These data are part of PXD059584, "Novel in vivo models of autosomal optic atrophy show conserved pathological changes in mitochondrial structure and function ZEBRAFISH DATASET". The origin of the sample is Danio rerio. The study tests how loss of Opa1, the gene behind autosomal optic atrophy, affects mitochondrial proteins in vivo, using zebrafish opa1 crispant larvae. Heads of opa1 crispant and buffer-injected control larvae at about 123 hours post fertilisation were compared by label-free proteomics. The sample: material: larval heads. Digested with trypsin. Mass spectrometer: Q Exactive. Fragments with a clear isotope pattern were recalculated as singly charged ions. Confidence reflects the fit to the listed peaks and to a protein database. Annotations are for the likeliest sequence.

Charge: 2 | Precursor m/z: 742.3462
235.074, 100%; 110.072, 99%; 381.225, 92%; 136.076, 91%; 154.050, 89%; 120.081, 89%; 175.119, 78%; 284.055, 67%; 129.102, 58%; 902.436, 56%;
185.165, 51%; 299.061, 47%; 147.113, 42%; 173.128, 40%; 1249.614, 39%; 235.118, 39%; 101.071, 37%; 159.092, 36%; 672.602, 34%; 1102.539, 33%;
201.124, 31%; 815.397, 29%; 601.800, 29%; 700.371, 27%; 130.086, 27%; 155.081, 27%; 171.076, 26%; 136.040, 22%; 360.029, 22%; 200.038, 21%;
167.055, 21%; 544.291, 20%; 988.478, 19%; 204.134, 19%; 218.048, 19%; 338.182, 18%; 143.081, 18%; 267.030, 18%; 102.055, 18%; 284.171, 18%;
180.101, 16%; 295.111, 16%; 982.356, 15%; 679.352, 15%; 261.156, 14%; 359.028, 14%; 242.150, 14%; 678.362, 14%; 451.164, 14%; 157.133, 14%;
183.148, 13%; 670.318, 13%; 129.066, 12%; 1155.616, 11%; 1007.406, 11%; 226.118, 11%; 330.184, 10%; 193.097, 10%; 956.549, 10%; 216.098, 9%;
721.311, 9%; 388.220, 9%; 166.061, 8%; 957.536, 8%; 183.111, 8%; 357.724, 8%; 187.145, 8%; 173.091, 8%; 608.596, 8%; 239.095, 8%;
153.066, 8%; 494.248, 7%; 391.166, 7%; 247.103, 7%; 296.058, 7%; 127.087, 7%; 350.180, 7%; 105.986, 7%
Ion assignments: 110.07 -> imm H; 120.08 -> imm F; 129.10 -> y1-H2O; 130.09 -> y1-NH3; 136.08 -> imm Y; 147.11 -> y1; 171.08 -> b2-CH4SO; 235.07 -> b2; 284.17 -> y2; 381.23 -> y3; 451.16 -> b4-H2O; 544.29 -> y4; 700.37 -> y6; 815.40 -> y7; 902.44 -> y8; 1102.54 -> y10; 1249.61 -> y11
Candidates, best first: {"SM[+15.9949]FSLSN[+0.9840]GVYPHK": "near certain, 99%"}
Modifications: oxidation on M2 and deamidation on N7; Calculated monoisotopic mass: 1482.6813 Da; Cleavages seen: 9 of 12; Protein: Large ribosomal subunit protein eL6 (rpl6, Q567N5); Location: 250-262; Residues the ladder does not order: S1-M2, S4-L5, G8-V9